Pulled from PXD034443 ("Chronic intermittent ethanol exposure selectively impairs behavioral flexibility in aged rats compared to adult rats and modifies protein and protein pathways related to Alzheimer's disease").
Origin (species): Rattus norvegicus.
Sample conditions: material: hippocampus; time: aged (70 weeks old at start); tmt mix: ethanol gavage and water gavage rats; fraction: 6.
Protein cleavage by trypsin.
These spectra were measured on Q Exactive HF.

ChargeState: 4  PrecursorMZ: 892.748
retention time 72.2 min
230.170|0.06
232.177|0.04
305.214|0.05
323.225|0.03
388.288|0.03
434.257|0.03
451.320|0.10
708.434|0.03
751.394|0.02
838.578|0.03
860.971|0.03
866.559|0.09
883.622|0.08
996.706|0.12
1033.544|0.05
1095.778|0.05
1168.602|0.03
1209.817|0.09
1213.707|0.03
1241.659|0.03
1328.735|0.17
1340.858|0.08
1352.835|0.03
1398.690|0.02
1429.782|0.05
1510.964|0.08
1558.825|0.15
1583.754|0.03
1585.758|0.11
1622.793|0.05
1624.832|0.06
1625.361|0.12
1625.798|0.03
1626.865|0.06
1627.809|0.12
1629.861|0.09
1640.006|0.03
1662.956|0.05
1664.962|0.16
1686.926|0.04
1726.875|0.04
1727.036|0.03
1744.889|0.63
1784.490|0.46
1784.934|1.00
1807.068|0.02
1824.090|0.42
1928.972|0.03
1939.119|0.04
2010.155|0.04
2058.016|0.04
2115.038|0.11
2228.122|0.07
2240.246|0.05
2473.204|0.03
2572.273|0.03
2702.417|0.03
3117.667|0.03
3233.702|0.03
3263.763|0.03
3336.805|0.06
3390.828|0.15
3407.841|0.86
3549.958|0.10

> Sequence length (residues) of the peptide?
Residues: 21.

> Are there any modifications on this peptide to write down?
Yes, report a TMTpro tag on the N-terminus, a TMTpro tag on K2, a TMTpro tag on K20 and a TMTpro tag on K21.

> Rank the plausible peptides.
[TMTpro]-EK[TMTpro]PSYDTEADPSEGLMNVLK[TMTpro]K[TMTpro]
How sure: 99%

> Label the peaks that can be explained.
- b10, 1744.889
- prec(2+), 1784.490
- y11, 1824.090
- b6, 1328.735
- b8, 1558.825
- y3, 996.706
- b14, 2115.038
- y1, 451.320
- b2, 866.559
- b9, 1629.861
- y5, 1209.817
- y8, 1510.964
- y2, 883.622
- y6, 1340.858
- b15, 2228.122
- b7, 1429.782
- y4, 1095.778
- y15, 2240.246
- whole tag, 305.214
- y12, 1939.119
- b13, 2058.016
- b10-H2O, 1726.875
- y13, 2010.155
- b1, 434.257
- b5, 1213.707
- b12, 1928.972
- y19, 2702.417
- y10, 1727.036
- b18, 2572.273
- b17, 2473.204
- b20, 3117.667
- y9, 1640.006
- y11-NH3, 1807.068

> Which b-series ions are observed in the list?
b1, b2, b5, b6, b7, b8, b9, b10, b12, b13, b14, b15, b17, b18 and b20.

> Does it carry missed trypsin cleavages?
The peptide has 1, after K20.

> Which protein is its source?
Calcyclin-binding protein (Cacybp, Q6AYK6), residues 178 to 198.